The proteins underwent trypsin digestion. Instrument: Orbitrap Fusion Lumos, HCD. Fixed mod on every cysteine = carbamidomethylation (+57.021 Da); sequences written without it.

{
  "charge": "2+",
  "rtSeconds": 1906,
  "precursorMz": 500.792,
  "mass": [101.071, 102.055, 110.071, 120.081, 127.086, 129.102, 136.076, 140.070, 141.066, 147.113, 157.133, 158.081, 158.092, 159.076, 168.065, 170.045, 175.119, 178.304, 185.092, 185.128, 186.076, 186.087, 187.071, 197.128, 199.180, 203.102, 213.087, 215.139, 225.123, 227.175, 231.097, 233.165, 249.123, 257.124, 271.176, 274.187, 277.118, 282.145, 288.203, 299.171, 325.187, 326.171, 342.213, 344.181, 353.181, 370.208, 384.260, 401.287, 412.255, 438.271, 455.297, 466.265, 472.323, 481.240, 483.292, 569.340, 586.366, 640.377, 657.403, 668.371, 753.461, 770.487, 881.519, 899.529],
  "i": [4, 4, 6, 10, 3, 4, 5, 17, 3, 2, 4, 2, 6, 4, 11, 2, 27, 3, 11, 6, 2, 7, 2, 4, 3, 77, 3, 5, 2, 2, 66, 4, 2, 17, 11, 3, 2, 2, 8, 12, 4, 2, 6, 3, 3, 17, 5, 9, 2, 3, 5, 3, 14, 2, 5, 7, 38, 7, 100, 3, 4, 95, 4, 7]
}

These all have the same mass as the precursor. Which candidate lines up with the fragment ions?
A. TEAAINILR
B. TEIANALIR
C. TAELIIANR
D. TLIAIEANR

TEIANALIR, candidate B.

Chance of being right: 99%
Annotation: y6 = 657.403; y7 = 770.487; a2 = 203.102; b2 = 231.097; y5 = 586.366; y1 = 175.119; internal-ANA = 257.124; internal-IANA = 370.208; y4 = 472.323; internal-IAN = 299.171; y2-17 = 271.176; y3 = 401.287; y2 = 288.203; internal-AN = 186.087; y8 = 899.529; y5-17 = 569.340; y6-17 = 640.377; internal-IA = 185.128; y1-17 = 158.092; y3-17 = 384.260; y4-17 = 455.297; E immonium = 102.055; internal-IA-28 = 157.133; y7-17 = 753.461; y8-18 = 881.519; b3 = 344.181; b2-18 = 213.087; internal-LI-28 = 199.180; internal-LI = 227.175; internal-NALI = 412.255; b3-18 = 326.171